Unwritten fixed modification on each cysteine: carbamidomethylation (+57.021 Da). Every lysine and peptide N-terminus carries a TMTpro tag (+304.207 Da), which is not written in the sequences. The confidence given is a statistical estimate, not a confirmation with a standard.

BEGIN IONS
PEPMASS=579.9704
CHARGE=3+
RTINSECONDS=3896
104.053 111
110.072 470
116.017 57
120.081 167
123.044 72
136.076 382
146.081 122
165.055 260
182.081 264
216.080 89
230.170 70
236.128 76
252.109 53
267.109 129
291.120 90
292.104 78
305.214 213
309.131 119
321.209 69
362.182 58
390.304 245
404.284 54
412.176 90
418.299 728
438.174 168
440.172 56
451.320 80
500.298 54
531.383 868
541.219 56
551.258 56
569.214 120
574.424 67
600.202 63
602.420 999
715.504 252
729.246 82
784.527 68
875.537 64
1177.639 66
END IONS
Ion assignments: {"182.081": "y(1)", "418.299": "b(1)", "531.383": "b(2)", "602.420": "b(3)", "715.504": "b(4)", "875.537": "b(5)", "1177.639": "b(8)", "390.304": "a(1)", "574.424": "a(3)", "252.109": "internal NH", "267.109": "internal HE", "309.131": "internal GNH", "438.174": "internal GNHE", "440.172": "internal MGNH", "104.053": "Imm-M", "110.072": "Imm-H", "136.076": "Imm-Y", "305.214": "intact tag"}
Top candidate: ILALCMGNHELY - 99%
Bonds covered: 7 of 11; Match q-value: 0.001; Precursor neutral mass: 1736.889 Da; Termini: one end was not made by the enzyme

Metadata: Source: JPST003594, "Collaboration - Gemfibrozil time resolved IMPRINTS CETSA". Sample: Homo sapiens. Experimental condition: strain: PC3; fraction: 17. Enzymatic digestion was performed using trypsin. Fragmentation was carried out by HCD, with Q Exactive as the instrument.